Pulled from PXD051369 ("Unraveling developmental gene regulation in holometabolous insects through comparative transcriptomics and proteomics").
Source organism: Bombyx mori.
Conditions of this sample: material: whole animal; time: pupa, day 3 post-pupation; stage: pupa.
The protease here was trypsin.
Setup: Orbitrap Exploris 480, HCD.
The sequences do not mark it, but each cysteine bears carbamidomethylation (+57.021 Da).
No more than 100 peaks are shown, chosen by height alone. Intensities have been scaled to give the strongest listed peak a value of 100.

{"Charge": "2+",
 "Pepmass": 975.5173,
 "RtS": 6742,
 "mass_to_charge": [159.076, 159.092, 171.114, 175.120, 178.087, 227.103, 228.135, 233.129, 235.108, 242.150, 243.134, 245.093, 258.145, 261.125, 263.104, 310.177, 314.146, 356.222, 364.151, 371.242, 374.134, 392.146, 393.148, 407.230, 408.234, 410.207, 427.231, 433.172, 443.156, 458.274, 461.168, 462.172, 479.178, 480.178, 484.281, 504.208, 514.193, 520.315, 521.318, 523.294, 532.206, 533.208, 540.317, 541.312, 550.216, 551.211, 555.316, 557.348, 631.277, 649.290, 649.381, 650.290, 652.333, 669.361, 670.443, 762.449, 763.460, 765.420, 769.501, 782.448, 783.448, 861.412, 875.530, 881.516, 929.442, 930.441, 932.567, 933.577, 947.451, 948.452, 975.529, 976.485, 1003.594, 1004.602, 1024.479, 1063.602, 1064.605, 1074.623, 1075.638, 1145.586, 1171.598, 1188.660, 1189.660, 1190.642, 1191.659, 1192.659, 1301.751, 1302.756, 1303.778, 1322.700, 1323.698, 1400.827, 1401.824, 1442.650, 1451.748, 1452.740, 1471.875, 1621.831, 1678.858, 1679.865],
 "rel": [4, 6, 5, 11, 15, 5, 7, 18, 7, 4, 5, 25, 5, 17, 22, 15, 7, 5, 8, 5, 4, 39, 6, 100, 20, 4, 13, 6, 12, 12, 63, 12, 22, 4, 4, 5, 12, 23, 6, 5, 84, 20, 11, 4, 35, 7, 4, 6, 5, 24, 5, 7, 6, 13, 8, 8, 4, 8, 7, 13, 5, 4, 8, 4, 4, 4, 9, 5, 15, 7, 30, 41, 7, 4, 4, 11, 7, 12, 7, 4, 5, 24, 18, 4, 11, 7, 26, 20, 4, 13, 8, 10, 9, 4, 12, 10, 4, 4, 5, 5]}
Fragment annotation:
310.177: y2 +YK
407.230: y3 +P
520.315: y4 +I
762.449: y6 +IE
875.530: y7 +L
1003.594: y8 +Q
1074.623: y9 +A
1188.660: y10 +N
1301.751: y11 +L
1400.827: y12 +V
263.104: b2 +[+42.0106]-YG
392.146: b3 +E
479.178: b4 +S
550.216: b5 +A
649.290: b6 +V
947.451: b9 +LNA
245.093: b2-H2O
374.134: b3-H2O
461.168: b4-H2O
532.206: b5-H2O
631.277: b6-H2O
929.442: b9-H2O
178.087: a1
235.108: a2
364.151: a3
159.076: SA internal
171.114: AV internal
228.135: LN internal
233.129: PY-CO internal
242.150: QL internal
243.134: IE internal
258.145: SAV internal
261.125: PY internal
314.146: NAQ internal
356.222: LIE internal
427.231: LNAQ internal
484.281: QLIE internal
393.148: b3+i
408.234: y3+i
462.172: b4-H2O+i
480.178: b4+i
521.318: y4+i
533.208: b5-H2O+i
650.290: b6+i
930.441: b9-H2O+i
948.452: b9+i
1004.602: y8+i
1189.660: y10+i
1302.756: y11+i
1401.824: y12+i
Peptide call: [+42.0106]-YGESAVLNAQLIEIPYK
Reliability: strong
Runners-up: none
Modifications: acetylation on the N-terminus; Molecular formula: C90H140N20O28; Calculated monoisotopic mass: 1949.0146 Da; Explained intensity: 67%; Cleavages seen: 13 of 16; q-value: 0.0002; Stretches of unproven order: Y1-G2, I12-E13, Y16-K17